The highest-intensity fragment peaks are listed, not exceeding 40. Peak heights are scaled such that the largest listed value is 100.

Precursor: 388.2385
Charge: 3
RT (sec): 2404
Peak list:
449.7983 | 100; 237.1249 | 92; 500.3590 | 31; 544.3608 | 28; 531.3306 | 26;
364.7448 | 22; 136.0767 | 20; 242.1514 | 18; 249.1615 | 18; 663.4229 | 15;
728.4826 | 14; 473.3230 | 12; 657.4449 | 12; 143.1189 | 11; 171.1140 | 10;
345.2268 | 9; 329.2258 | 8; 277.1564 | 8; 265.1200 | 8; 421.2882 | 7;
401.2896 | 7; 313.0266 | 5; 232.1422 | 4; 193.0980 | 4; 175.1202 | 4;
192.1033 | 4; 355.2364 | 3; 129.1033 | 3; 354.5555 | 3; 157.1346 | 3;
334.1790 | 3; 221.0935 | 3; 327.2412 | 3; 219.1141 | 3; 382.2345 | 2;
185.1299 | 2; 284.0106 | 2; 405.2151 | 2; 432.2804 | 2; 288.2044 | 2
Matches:
1. TYGLALAKLGR - near certain, 99%
Modifications: none
Molecular formula: C53H91N15O14
Error: +5.7 ppm
Share of listed intensity explained: 81%
Bonds covered: 10 of 10
Taxon: Homo sapiens
Measured neutral mass: 1161.694 Da
Explained peaks: y9²⁺ 449.7983; a2 237.1249; y5 544.3608; y10²⁺ 531.3306; y7²⁺ 364.7448; imm Y 136.0767; int(GLA) 242.1514; y7 728.4826; y4 473.3230; y6 657.4449; int(GL-CO) 143.1189; int(GL) 171.1140; y3 345.2268; y6²⁺ 329.2258; b2 265.1200; y8²⁺ 421.2882; y2 232.1422; int(YG-CO) 193.0980; y1 175.1202; int(GLAL) 355.2364; y10³⁺ 354.5555; int(LA-CO) 157.1346; int(YGL) 334.1790; int(YG) 221.0935; prec-H2O³⁺ 382.2345; int(LA) 185.1299; int(YGLA) 405.2151

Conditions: Derived from Homo sapiens. Cleaved with trypsin. For these spectra the fragmentation method was HCD.